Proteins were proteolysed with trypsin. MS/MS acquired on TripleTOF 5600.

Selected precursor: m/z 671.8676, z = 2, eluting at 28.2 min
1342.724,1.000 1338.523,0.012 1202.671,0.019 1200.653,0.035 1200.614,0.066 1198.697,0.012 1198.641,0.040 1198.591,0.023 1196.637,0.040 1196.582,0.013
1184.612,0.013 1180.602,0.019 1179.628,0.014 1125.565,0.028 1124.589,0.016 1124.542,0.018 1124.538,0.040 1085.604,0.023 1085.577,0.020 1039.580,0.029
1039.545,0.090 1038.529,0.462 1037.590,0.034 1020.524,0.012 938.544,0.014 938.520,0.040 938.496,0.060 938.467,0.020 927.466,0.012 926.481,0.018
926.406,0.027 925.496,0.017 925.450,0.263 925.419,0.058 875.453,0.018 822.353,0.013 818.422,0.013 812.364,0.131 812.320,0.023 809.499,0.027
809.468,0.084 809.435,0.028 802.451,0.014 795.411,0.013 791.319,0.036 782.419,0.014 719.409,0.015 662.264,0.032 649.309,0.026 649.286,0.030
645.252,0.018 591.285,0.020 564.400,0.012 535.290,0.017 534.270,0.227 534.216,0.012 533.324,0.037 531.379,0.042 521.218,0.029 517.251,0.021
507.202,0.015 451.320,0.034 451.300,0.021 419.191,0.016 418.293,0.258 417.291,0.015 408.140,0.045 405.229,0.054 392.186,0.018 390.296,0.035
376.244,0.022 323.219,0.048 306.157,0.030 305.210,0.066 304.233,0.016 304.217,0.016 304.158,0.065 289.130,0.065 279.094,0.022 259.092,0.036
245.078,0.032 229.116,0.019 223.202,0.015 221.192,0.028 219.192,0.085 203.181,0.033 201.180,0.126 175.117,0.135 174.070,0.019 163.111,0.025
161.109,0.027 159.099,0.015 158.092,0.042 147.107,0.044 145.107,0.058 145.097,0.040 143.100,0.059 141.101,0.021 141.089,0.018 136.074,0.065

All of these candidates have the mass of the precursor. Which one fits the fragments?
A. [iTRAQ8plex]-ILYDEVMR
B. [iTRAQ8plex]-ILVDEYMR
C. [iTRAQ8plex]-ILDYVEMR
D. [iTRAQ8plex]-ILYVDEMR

A, namely [iTRAQ8plex]-ILYDEVMR. Matches (b and y ions) = 12 for A, 7 for B, 9 for C and 8 for D.

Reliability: secure, 99%
Fragment ions: 175.117 = y_1 +R, 306.157 = y_2 +M, 405.229 = y_3 +V, 534.270 = y_4 +E, 649.286 = y_5 +D, 812.364 = y_6 +Y, 925.450 = y_7 +L, 418.293 = b_1 +[iTRAQ8plex]-I, 531.379 = b_2 +L, 809.468 = b_4 +YD, 938.520 = b_5 +E, 1037.590 = b_6 +V, 158.092 = y_1-NH3, 289.130 = y_2-NH3, 517.251 = y_4-NH3, 390.296 = a_1, 1342.724 = parent, 408.140 = internal YDE, 136.074 = Y immonium, 305.210 = intact tag